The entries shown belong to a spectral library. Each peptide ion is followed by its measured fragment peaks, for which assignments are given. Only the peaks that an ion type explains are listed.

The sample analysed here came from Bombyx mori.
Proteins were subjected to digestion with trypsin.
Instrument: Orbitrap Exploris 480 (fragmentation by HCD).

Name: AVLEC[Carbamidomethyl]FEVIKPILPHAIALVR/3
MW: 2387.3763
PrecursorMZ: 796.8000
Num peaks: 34
171.1131 42 b2
175.1192 12 y1
183.1494 7 internal PI-CO
211.1442 9 internal PI
215.1402 8 internal LE-CO
229.1184 7 internal EV
235.1194 11 internal PH
242.1865 10 internal IK
243.1346 17 internal LE
277.1186 12 internal FE
284.1973 19 b3
324.2300 7 internal PIL
376.1863 16 internal FEV
390.2496 13 y7(2+)
403.1644 9 internal LEC[Carbamidomethyl]
413.2391 8 b4
437.1495 21 internal EC[Carbamidomethyl]F
438.7753 25 y8(2+)
452.3240 11 internal IKPI
536.2190 15 internal C[Carbamidomethyl]FEV
566.1940 8 internal EC[Carbamidomethyl]FE
571.3970 11 y5
600.3876 16 y11(2+)
642.4302 27 y6
664.4349 15 y12(2+)
779.4980 11 y7
876.5434 68 y8
988.5763 10 y17(2+)
989.6179 15 y9
1053.1072 8 y18(2+)
1109.6599 7 y19(2+)
1199.7649 100 y11
1327.8612 21 y12
1440.9611 10 y13
Match probability: 99%

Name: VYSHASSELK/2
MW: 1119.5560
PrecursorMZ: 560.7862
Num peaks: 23
129.1023 64 y1-H2O
130.0864 39 y1-NH3
136.0758 100 immonium Y
147.1130 73 y1
197.1034 11 internal SH-CO
209.1041 10 internal HA
225.0983 29 internal SH
235.1443 84 a2
260.1969 52 y2
263.1396 25 b2
296.1344 13 internal SHA
386.2044 36 y7(2+)
429.7199 39 y8(2+)
487.2350 9 b4
511.2526 26 y9(2+)
558.2651 14 b5
563.3058 29 y5
634.3419 63 y6
771.3993 27 y7
843.3655 17 b8-H2O
858.4335 74 y8
861.3727 19 b8
1021.4965 13 y9
Match probability: 99%

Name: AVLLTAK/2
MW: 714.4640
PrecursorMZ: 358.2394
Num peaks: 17
84.0810 7 immonium K-NH3
86.0966 52 immonium L/I
129.1024 15 y1-H2O
130.0862 6 y1-NH3
143.1181 100 a2
147.1130 20 y1
171.1130 26 b2
199.1807 11 internal LL-CO
200.1395 4 y2-H2O
218.1503 19 y2
227.1758 13 internal LL
310.2116 5 internal LLT-H2O
319.1982 31 y3
328.2247 7 internal LLT
414.2719 4 y4-H2O
432.2827 20 y4
545.3693 41 y5
Match probability: 99%